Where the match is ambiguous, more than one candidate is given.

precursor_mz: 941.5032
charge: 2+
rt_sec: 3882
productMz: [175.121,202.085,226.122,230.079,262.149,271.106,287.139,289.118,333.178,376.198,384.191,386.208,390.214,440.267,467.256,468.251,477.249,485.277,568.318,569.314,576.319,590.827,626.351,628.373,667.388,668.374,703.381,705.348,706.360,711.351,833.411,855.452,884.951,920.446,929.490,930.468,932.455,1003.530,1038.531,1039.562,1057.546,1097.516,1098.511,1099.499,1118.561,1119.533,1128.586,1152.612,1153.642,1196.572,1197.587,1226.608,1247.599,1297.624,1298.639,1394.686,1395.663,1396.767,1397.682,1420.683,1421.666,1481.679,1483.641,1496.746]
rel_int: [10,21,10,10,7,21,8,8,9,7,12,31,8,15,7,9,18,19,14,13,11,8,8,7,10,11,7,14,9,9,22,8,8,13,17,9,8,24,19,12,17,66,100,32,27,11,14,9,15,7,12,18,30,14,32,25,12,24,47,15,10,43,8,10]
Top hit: unassigned
Measured neutral mass: 1880.992 Da

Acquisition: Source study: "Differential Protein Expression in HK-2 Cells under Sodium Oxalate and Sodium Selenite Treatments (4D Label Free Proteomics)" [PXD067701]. Organism: Homo sapiens. Conditions of this sample: strain: HK-2; material: cells; treatment: sodium oxalate. Digested with trypsin. Precursors were fragmented using HCD; instrument: Q Exactive.